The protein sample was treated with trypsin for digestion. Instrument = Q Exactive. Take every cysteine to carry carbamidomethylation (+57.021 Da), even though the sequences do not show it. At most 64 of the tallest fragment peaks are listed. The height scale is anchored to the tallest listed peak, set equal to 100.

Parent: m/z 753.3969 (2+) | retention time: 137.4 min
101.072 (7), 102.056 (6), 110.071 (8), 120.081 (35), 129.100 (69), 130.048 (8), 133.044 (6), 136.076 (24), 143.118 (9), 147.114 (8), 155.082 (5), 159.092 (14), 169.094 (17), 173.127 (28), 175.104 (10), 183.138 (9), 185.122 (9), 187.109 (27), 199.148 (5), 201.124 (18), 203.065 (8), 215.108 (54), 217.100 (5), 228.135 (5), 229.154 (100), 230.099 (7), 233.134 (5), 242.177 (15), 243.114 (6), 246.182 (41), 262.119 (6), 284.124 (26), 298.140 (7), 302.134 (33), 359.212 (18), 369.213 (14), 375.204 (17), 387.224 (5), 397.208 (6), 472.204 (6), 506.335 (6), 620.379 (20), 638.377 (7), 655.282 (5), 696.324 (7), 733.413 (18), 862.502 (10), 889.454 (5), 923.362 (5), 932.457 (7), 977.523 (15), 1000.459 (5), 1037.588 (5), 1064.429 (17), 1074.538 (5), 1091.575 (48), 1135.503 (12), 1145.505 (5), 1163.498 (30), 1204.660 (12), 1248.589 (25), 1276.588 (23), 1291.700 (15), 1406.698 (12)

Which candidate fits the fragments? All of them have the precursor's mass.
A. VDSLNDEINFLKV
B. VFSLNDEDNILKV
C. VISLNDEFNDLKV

A, which is VDSLNDEINFLKV. How many b and y ions match? 10 for A, 2 for B and 2 for C.

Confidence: 99%
Marked peaks: 229.154 (y2-NH3), 1091.575 (y9), 246.182 (y2), 120.081 (imm(F)), 302.134 (b3), 173.127 (int(SL-CO)), 187.109 (a2), 284.124 (b3-H2O), 620.379 (y5), 201.124 (int(SL)), 375.204 (int(INF)), 977.523 (y8), 1291.700 (y11), 1204.660 (y10), 862.502 (y7), 203.065 (int(DS)), 472.204 (int(LNDE)), 397.208 (b4-H2O), 262.119 (int(NF)), 506.335 (y4), 102.056 (imm(E)), 228.135 (int(LN)), 1000.459 (b9), 1074.538 (y9-NH3)